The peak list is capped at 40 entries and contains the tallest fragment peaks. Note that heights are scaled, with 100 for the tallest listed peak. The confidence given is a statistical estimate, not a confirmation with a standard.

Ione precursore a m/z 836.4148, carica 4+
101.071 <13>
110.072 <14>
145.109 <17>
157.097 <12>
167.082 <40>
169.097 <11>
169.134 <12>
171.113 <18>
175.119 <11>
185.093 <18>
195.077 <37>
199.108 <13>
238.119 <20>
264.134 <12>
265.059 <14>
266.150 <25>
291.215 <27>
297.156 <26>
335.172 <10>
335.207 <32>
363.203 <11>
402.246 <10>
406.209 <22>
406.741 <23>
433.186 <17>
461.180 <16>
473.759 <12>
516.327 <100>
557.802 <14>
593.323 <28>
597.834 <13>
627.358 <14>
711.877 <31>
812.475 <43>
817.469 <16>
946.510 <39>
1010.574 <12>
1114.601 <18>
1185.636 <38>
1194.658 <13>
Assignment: [iTRAQ4plex]-AAEEK[iTRAQ4plex]EPAAPAS[Phospho]PAPS[Phospho]PVPSPTPAQPQK[iTRAQ4plex] (90%)
PTMs: an iTRAQ 4-plex tag on the N-terminus, an iTRAQ 4-plex tag on K5, phosphorylation on S12, phosphorylation on S16 and an iTRAQ 4-plex tag on K28; Precursor mass error: -0.3 ppm; Matched intensity: 77%; Backbone bonds with an ion: 9 of 27; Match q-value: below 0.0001; Protein: MAP7 domain-containing protein 1 (Map7d1, A2AJI0); Position in protein: 533-560; Order taken from the database: A1-K5, P7-A8, P10-V18, P19-S20, P21-T22, P23-Q25, P26-Q27
Labelled peaks:
ion	m/z
imm Q	101.071
intact tag	145.109
int(PS-CO)	157.097
int(PS-H2O)	167.082
int(PA)	169.097
int(PT-CO)	171.113
int(PS)	185.093
int(PT)	199.108
int(S[Phospho]P)	265.059
int(PAP)	266.150
y1+	291.215
int(PAQ)	297.156
y2-NH3+	402.246
y6++	406.741
int(PS[Phospho]PV)	461.180
b6++	473.759
y3+	516.327
b8++	557.802
b9++	593.323
y10++	597.834
y4-NH3+	627.358
b12-H3PO4++	711.877
y6+	812.475
b5+	817.469
b6+	946.510
y8+	1010.574
b8+	1114.601
b9+	1185.636
y10+	1194.658

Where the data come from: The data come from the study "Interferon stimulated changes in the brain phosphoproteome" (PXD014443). The biological source of the sample is Mus musculus. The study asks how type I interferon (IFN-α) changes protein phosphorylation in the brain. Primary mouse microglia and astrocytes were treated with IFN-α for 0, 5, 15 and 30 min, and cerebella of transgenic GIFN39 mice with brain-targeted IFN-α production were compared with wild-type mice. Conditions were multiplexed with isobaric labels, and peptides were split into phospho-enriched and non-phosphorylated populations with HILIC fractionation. The sample: material: primary astrocytes; extract: singly phosphorylated peptides; fraction: 2. Digested with trypsin. Data acquired on Q Exactive.